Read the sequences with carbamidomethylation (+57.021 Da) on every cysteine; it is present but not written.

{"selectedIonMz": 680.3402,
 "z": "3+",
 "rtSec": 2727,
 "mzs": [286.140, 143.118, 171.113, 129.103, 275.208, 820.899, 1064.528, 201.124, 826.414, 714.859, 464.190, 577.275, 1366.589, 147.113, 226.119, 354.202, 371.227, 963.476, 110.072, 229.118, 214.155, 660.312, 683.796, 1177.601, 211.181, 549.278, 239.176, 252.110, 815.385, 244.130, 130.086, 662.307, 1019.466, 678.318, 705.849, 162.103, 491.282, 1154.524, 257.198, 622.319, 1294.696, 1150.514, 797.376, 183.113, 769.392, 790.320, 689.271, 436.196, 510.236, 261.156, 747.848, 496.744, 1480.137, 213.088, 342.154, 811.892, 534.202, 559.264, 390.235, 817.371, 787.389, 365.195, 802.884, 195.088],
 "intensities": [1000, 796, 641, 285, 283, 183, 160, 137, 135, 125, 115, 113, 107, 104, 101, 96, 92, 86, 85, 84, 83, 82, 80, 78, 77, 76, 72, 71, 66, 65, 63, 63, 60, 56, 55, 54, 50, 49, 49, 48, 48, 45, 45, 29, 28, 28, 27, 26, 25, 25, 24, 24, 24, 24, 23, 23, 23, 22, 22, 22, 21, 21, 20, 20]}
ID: GLDLPDGGHLTHGFMTDKK
Posterior probability: 0.99
Runners-up: n/a
Modifications: none | Precursor error: +2.2 ppm | Protein: Serine hydroxymethyltransferase, cytosolic (SHMT1, P34896) | Position in protein: 140-158 | Order not shown by the fragments: G1-L2, P5-D6, G7-H9
Identified fragments: 147.113 y1+, 275.208 y2+, 390.235 y3+, 491.282 y4+, 622.319 y5+, 769.392 y6+, 826.414 y7+, 963.476 y8+, 1064.528 y9+, 1177.601 y10+, 714.859 y13++, 820.899 y15++, 171.113 b2+, 286.140 b3+, 129.103 y1-H2O+, 130.086 y1-NH3+, 257.198 y2-H2O+, 705.849 y13-H2O++, 811.892 y15-H2O++, 143.118 a2+, 195.088 internal GH, 201.124 internal LD-CO, 213.088 internal PD, 229.118 internal LD, 244.130 internal DK, 252.110 internal GGH, 342.154 internal HGF, 365.195 internal GGHL, 464.190 internal PDGGH, 577.275 internal PDGGHL, 110.072 imm. H

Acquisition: The sample derives from Homo sapiens. Fragmented by HCD.